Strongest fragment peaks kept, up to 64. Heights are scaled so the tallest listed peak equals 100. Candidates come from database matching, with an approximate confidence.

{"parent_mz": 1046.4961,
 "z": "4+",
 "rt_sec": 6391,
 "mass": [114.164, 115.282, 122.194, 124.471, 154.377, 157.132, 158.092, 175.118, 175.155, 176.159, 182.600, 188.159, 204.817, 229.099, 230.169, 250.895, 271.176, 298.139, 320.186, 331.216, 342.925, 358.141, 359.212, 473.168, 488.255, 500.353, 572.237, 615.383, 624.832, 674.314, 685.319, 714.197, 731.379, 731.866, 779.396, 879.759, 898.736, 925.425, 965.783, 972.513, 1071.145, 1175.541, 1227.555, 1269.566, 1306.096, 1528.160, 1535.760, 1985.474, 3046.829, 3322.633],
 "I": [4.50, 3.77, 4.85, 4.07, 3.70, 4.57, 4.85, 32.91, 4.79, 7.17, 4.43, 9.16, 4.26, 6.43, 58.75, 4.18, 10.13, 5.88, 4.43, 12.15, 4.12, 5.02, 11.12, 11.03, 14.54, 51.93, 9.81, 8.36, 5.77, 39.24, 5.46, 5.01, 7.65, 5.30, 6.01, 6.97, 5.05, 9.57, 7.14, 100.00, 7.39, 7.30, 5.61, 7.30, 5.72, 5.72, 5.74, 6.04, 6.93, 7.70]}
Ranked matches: {"[TMT6plex]-EEADGNK[TMT6plex]MEEEEGAK[TMT6plex]GEDEEMADPMEDVIIR": 0.90}
Elemental formula: C164[13C]12H283N40[15N]3O67S3 | Calculated monoisotopic mass: 4181.9535 Da | Precursor mass error: +0.4 ppm | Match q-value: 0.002 | From protein: RRP12-like protein (RRP12, Q5JTH9) | Species: Homo sapiens | Measured neutral mass: 4181.955 Da | Residues the ladder does not order: A3-D4, G5-E9, G13-D23, P24-E26, V28-I30
What each peak is: y1-NH3 = 158.092 | y1 = 175.118 | int PM = 229.099 | tag ion = 230.169 | y2-NH3 = 271.176 | a1 = 331.216 | int PME = 358.141 | b1 = 359.212 | int DPME = 473.168 | b2 = 488.255 | y4 = 500.353 | int PMEDV = 572.237 | y5 = 615.383 | b4 = 674.314 | int PMEDVI = 685.319 | b9++ = 731.866 | b12++ = 925.425 | y8 = 972.513 | b23+++ = 1071.145

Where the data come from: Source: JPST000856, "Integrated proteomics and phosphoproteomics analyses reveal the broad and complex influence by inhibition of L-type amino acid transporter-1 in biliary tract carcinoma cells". Material from Homo sapiens was analysed. Protein digestion was performed with trypsin. The instrument was Q Exactive.